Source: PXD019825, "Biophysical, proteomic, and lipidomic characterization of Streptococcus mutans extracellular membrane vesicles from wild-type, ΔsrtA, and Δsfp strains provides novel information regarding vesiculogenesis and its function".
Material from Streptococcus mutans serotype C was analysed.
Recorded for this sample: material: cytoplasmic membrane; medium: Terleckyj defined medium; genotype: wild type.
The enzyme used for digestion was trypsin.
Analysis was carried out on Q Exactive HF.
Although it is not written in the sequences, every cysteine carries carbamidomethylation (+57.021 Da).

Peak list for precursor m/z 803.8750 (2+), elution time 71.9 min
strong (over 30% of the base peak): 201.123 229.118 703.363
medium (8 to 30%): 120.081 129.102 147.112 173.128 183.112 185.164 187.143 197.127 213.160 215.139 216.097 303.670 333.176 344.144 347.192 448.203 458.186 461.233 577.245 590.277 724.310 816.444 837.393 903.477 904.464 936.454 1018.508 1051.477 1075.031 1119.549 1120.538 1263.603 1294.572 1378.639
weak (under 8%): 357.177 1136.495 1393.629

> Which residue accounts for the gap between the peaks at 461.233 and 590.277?
A difference of 129.044 is observed; it matches glutamate (E), residue mass 129.043.

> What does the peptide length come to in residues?
Peptide length = 15 residues.

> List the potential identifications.
* DLDGSTDSILENAEK - confident, 99%

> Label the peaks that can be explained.
mz,ion
147.112,y1 +K
347.192,y3 +AE
461.233,y4 +N
590.277,y5 +E
703.363,y6 +L
816.444,y7 +I
903.477,y8 +S
1018.508,y9 +D
1119.549,y10 +T
1263.603,y12 +GS
1378.639,y13 +D
229.118,b2 +DL
344.144,b3 +D
129.102,y1-H2O
201.123,a2
357.177,internal LEN